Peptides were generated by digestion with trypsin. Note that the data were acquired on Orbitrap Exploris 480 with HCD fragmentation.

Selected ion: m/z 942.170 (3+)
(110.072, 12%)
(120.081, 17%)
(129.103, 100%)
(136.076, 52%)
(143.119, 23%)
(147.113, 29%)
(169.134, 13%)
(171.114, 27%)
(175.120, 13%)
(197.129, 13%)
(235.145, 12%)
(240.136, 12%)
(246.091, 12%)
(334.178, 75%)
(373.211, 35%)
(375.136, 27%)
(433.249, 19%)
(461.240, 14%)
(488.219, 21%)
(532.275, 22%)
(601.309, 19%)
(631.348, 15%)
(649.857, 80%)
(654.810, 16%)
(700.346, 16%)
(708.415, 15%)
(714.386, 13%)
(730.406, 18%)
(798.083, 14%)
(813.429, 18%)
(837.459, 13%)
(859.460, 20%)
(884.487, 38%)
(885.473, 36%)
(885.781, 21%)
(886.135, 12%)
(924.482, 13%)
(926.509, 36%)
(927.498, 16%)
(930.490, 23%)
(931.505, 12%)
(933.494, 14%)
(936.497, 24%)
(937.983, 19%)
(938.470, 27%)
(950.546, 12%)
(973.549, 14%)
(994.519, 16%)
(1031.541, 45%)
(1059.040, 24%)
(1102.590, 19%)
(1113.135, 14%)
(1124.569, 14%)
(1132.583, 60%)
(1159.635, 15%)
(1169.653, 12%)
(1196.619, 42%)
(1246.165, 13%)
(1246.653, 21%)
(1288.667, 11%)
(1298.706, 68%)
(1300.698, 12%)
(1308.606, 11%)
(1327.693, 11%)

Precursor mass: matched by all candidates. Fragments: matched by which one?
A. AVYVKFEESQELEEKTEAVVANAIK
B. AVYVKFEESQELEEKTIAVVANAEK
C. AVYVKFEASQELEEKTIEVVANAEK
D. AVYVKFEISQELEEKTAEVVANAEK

Best fit: D

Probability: 99%
Fragment ions: imm(F) at 120.081, y1-18 at 129.103, imm(Y) at 136.076, a2 at 143.119, y1 at 147.113, b2 at 171.114, b3 at 334.178, b4 at 433.249, y4 at 461.240, y5 at 532.275, y6 at 631.348, b6 at 708.415, y7 at 730.406, b7 at 837.459, y8 at 859.460, y9 at 930.490, precursor-17^3 at 936.497, y17^2 at 937.983, b8 at 950.546, y18^2 at 994.519, y10 at 1031.541, y19^2 at 1059.040, y20^2 at 1132.583, y11 at 1159.635, y21^2 at 1196.619, y22^2 at 1246.165, y12 at 1288.667, y23^2 at 1327.693